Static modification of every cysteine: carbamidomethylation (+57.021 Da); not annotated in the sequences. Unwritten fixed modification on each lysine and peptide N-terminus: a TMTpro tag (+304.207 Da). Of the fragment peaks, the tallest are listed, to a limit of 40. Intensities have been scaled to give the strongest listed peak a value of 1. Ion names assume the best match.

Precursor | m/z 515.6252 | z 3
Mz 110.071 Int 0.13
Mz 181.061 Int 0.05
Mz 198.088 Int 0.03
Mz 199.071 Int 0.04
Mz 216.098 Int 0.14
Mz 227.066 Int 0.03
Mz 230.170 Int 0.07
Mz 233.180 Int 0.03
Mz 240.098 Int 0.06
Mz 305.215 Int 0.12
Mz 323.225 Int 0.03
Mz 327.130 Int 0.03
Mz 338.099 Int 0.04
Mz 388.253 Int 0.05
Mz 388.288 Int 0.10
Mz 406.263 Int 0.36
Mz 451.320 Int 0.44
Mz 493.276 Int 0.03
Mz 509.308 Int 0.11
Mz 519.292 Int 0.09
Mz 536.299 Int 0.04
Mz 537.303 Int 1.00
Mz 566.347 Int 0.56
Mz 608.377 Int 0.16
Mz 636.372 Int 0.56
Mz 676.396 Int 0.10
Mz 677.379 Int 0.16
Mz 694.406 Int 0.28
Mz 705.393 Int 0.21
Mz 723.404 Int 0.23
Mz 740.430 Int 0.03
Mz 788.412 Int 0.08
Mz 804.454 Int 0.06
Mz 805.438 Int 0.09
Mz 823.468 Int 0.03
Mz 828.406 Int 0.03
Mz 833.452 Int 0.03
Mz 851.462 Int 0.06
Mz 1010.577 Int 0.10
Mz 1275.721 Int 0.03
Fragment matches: y1 (451.32) | y2 (566.35) | y3 (694.41) | b1 (406.26) | b2 (537.30) | b3 (636.37) | b4 (723.40) | b5 (851.46) | y3-H2O (676.40) | y3-NH3 (677.38) | y4-H2O (804.45) | y4-NH3 (805.44) | b2-H2O (519.29) | b4-H2O (705.39) | b5-H2O (833.45) | a2 (509.31) | a3 (608.38) | a5 (823.47) | internal SQ-H2O (198.09) | internal SQ (216.10) | intact tag (305.22)
ID: TMVSQQDK - 0.99
Mods: only the fixed ones; Elemental formula: C53[13C]14H115N13[15N]4O21S; Mass error: +0.8 ppm; Explained intensity: 83%; Bonds covered: 7 of 7; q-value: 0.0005; Source protein: ATP-binding cassette sub-family D member 3 (Abcd3, P16970); Protein positions: 409-416; Organism: Rattus norvegicus; Residues the ladder does not order: none

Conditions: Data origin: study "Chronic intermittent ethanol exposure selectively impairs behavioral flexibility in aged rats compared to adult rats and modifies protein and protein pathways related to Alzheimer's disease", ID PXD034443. Species sampled: Rattus norvegicus. Sample conditions: material: hippocampus; time: young adult (8 weeks old at start); tmt mix: ethanol gavage and water gavage rats; fraction: 4. Enzyme used for proteolysis: trypsin. Instrument = Q Exactive HF.